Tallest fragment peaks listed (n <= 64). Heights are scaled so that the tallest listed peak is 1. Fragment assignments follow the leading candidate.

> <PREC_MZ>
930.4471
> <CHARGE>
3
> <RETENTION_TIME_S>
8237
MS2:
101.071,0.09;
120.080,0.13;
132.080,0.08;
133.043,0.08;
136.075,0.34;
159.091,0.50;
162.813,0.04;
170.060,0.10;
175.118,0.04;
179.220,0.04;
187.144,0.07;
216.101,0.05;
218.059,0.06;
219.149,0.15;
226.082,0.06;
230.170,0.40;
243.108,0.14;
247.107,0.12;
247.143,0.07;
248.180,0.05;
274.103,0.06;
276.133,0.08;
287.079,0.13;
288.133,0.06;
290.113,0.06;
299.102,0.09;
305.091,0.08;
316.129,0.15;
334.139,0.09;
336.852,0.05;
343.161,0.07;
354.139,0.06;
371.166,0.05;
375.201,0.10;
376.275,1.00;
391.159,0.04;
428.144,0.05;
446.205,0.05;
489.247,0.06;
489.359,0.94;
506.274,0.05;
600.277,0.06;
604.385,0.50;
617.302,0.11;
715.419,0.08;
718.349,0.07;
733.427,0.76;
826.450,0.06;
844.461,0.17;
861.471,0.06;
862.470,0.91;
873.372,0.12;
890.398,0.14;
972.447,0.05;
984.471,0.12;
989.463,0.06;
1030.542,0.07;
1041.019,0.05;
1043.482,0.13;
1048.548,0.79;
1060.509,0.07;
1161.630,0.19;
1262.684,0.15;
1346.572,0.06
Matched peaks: {"y1 +K[+229.1629]": 376.275, "y2 +L": 489.359, "y3 +D": 604.385, "y4 +E": 733.427, "y5 +E": 862.470, "y6 +W": 1048.548, "y7 +L": 1161.630, "y8 +T": 1262.684, "b2 +VF": 247.143, "b3 +Q": 375.201, "b4 +N": 489.247, "b5 +Q": 617.302, "b6 +T": 718.349, "b8 +GD": 890.398, "b9 +V": 989.463, "b10 +A": 1060.509, "y4-H2O": 715.419, "y5-H2O": 844.461, "y6-H2O": 1030.542, "b5-NH3": 600.277, "b8-NH3": 873.372, "b9-NH3": 972.447, "b10-NH3": 1043.482, "b13-H2O": 1346.572, "a2": 219.149, "C[+57.0215]G internal": 218.059, "QN internal": 243.108, "TGD internal": 274.103, "FQ internal": 276.133, "C[+57.0215]GS-H2O internal": 287.079, "WE-CO internal": 288.133, "C[+57.0215]GS internal": 305.091, "WE internal": 316.129, "GDVA internal": 343.161, "QNQ internal": 371.166, "Imm-Q": 101.071, "Imm-F": 120.080, "Imm-C(cam)": 133.043, "Imm-Y": 136.075, "Imm-W": 159.091, "tag ion": 230.170}
Proposed peptides:
1) VFQNQTGDVAC[+57.0215]GSYTLWEEDLK[+229.1629] (99%)
Modifications: carbamidomethylation on C11 and a TMT 6/10/11-plex tag on K22
Elemental formula: C120[13C]4H186N29[15N]O41S
Monoisotopic mass: 2788.3217 Da
Error: -0.8 ppm
Cleavages seen: 16 of 21
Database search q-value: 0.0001
Protein's organism: Felis catus
Order not fixed by the main ion series: V1-F2, G7-D8, C11-Y14

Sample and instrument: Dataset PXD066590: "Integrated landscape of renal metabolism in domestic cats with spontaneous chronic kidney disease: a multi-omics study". Organism(s): Felis catus. Tissue bead-beaten in RIPA, spiked with beta-lactoglobulin, reduced, alkylated, acetone precipitated, trypsin/Lys-C digested, TMT 6-plex labelled, pooled, RP and SCX cleaned; nanoLC-MS/MS on Orbitrap Fusion Lumos, three injections per TMT set. Sample conditions: material: kidney cortex. The digestion used trypsin. Instrument: Orbitrap Fusion Lumos.